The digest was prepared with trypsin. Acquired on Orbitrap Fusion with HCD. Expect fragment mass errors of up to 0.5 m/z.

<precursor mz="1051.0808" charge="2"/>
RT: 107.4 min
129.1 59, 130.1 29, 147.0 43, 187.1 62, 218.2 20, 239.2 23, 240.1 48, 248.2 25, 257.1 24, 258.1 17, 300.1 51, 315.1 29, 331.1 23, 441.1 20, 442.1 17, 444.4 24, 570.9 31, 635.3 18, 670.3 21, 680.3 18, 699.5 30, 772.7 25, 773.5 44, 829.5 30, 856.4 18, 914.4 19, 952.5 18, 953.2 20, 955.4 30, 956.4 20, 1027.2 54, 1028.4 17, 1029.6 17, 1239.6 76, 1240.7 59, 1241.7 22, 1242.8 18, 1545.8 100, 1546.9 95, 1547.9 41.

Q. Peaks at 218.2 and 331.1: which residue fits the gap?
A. Gap: 112.9 | Match: leucine or isoleucine (L/I) | Residue mass: 113.1

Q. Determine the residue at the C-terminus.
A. K (lysine).

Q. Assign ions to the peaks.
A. 147.0 -> y1 +K, 218.2 -> y2 +A, 331.1 -> y3 +L, 444.4 -> y4 +L, 1545.8 -> y14, 773.5 -> y14++, 300.1 -> b3 +(+42.01)-AGE, 914.4 -> b9, 570.9 -> b11++ +IL, 699.5 -> b13++ +EQ, 829.5 -> b15++ +FI, 129.1 -> y1-H2O, 635.3 -> b6-H2O, 1546.9 -> y14 M+1

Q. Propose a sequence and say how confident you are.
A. (+42.01)-AGEQKPSSSILEQFILLAK (0.99)

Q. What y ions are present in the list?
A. y1, y2, y3, y4 and y14.